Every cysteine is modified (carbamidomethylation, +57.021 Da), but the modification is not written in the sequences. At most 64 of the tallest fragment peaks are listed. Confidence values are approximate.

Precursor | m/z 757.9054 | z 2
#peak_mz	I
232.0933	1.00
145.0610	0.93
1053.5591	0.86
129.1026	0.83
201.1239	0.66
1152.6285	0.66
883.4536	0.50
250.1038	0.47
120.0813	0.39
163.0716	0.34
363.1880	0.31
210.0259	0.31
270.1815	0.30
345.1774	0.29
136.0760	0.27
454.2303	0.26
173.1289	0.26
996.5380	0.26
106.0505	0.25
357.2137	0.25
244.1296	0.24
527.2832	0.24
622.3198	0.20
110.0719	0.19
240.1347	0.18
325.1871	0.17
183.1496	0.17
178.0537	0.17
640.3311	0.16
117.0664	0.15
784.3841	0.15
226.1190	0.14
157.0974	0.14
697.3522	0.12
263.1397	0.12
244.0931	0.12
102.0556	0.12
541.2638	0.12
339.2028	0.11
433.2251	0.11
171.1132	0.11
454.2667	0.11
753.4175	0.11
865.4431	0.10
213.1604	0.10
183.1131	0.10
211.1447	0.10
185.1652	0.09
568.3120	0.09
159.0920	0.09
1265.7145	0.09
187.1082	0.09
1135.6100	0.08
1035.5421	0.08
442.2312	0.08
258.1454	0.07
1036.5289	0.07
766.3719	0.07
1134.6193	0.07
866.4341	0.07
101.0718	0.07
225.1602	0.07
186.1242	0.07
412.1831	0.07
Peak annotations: 106.0505 -> y1 | 163.0716 -> y2 | 250.1038 -> y3 | 363.1880 -> y4 | 244.1296 -> b2 | 454.2667 -> b4 | 568.3120 -> b5 | 697.3522 -> b6 | 784.3841 -> b7 | 883.4536 -> b8 | 442.2312 -> b8++ | 996.5380 -> b9 | 1053.5591 -> b10 | 527.2832 -> b10++ | 1152.6285 -> b11 | 1265.7145 -> b12 | 145.0610 -> y2-H2O | 232.0933 -> y3-H2O | 345.1774 -> y4-H2O | 226.1190 -> b2-H2O | 766.3719 -> b7-H2O | 865.4431 -> b8-H2O | 866.4341 -> b8-NH3 | 433.2251 -> b8-H2O++ | 1035.5421 -> b10-H2O | 1036.5289 -> b10-NH3 | 1134.6193 -> b11-H2O | 1135.6100 -> b11-NH3 | 129.1026 -> int GV-CO | 157.0974 -> int GV | 171.1132 -> int IG | 173.1289 -> int LS-CO | 183.1131 -> int LS-H2O | 183.1496 -> int PL-CO | 185.1652 -> int VI-CO | 187.1082 -> int SV | 201.1239 -> int LS | 211.1447 -> int PL | 213.1604 -> int VI | 240.1347 -> int LSG-H2O | 244.0931 -> int NE | 258.1454 -> int LSG | 270.1815 -> int VIG | 325.1871 -> int PLN | 357.2137 -> int SVIG | 454.2303 -> int PLNE | 541.2638 -> int PLNES | 640.3311 -> int PLNESV | 102.0556 -> Imm-E
Matches:
1) KDPLNESVIGVLSGS | 98%
Modified residues: none
Monoisotopic mass: 1513.7988 Da
Precursor mass error: -1.7 ppm
Bonds covered: 12 of 14
Order not fixed by the main ion series: K1-D2, P3-L4

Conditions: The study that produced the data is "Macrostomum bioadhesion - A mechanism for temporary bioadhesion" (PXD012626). The sample was obtained from Macrostomum lignano. The digesting enzyme was Lys-N. Which instrument and fragmentation? Q Exactive and HCD.